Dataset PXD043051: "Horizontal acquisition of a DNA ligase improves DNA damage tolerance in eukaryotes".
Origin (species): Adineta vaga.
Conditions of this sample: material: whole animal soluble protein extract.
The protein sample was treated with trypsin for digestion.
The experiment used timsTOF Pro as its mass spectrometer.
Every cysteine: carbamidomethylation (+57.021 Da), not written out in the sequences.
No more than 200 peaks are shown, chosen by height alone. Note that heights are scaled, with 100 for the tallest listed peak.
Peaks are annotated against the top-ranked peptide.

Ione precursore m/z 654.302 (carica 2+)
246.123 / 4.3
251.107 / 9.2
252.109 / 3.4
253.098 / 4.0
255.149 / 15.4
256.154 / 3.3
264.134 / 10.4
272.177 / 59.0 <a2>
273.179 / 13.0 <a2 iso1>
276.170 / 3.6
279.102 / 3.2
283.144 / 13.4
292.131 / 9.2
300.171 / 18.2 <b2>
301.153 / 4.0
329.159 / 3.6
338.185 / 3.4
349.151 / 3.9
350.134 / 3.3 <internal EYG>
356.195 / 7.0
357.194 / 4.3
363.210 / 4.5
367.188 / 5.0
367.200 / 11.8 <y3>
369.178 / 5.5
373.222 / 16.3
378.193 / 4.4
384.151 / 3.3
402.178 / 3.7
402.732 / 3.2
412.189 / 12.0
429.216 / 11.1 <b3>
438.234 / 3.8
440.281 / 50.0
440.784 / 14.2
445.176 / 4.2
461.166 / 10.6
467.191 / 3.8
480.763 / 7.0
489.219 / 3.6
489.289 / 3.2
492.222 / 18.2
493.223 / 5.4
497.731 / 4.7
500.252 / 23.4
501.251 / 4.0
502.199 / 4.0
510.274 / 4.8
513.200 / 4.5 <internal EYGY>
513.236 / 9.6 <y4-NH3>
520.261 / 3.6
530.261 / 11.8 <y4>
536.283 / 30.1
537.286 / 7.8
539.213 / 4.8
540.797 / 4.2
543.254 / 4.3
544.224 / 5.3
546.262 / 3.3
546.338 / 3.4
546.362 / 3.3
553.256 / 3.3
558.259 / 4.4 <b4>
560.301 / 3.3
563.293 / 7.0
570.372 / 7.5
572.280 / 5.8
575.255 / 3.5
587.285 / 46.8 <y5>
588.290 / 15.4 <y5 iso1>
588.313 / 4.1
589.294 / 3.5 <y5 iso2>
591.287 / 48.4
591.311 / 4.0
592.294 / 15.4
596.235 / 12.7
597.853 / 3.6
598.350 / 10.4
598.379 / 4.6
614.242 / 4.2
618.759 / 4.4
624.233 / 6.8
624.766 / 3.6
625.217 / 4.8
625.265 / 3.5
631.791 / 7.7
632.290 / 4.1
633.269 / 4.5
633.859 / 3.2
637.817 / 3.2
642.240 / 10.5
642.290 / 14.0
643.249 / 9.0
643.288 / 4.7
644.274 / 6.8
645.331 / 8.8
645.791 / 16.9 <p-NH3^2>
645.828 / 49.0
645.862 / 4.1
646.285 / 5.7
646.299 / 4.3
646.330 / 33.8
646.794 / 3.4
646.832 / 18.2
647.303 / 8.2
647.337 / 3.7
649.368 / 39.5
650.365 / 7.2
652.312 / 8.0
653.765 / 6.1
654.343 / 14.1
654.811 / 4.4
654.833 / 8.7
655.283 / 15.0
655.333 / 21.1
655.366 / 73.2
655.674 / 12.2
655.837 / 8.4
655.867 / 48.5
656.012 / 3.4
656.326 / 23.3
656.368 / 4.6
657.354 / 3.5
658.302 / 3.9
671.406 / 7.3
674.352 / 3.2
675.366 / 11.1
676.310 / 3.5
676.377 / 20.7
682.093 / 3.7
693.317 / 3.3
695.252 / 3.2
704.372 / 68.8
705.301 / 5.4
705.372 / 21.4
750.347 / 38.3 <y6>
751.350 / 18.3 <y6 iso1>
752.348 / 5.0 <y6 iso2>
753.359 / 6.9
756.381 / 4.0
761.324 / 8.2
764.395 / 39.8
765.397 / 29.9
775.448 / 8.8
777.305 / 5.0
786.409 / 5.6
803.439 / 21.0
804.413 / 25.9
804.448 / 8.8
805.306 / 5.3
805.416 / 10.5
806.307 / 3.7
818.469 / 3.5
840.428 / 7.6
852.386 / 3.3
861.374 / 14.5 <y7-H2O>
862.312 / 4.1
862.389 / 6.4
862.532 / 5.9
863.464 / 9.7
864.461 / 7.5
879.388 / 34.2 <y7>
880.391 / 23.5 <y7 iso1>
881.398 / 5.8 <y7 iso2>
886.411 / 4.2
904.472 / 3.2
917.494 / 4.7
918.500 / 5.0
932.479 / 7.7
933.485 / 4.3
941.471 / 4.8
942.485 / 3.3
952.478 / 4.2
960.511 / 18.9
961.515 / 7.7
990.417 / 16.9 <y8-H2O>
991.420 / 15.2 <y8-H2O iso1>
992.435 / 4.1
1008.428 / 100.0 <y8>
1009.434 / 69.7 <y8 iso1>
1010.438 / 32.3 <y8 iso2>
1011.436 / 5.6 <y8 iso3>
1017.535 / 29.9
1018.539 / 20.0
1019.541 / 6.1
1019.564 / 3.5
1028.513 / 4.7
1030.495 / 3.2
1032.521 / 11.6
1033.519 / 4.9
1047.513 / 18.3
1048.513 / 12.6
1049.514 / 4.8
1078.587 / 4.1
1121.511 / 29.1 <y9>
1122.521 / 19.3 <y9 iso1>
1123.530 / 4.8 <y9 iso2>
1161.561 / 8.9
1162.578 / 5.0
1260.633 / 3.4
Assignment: WIEEYGYYGK
Confidence in the match: 0.99
PTMs: none
Calculated monoisotopic mass: 1306.5870 Da
Cleavages seen: 7 of 9
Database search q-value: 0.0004